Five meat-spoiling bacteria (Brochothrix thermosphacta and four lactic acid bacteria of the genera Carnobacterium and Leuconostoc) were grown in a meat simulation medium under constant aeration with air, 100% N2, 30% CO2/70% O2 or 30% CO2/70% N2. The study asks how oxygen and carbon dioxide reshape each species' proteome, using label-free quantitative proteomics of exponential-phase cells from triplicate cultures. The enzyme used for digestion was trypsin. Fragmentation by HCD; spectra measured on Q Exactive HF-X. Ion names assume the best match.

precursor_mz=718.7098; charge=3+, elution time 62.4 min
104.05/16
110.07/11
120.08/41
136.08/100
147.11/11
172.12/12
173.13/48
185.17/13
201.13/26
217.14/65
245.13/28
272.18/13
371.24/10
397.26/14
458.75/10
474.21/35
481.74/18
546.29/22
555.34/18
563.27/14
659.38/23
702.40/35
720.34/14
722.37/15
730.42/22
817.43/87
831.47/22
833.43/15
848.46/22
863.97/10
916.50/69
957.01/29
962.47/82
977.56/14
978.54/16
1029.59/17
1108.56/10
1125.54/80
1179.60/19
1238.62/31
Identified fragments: 147.11 = y1; 397.26 = y3; 555.34 = y5; 702.40 = y6; 817.43 = y7; 916.50 = y8; 458.75 = y8++; 1029.59 = y9; 720.34 = b6; 833.43 = b7; 962.47 = b8; 481.74 = b8++; 1125.54 = b9; 563.27 = b9++; 1238.62 = b10; 110.07 = imm. H; 120.08 = imm. F; 136.08 = imm. Y
Peptide matches: {"DFTRAELEYLVDFSAHLK": 0.99}
Modified residues: none | Calculated monoisotopic mass: 2153.0793 Da | Precursor error: +13.1 ppm | Explained intensity: 58% | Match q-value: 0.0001 | Neutral mass: 2153.108 Da | Residues whose order the peaks leave open: D1-E6, S14-A15, H16-L17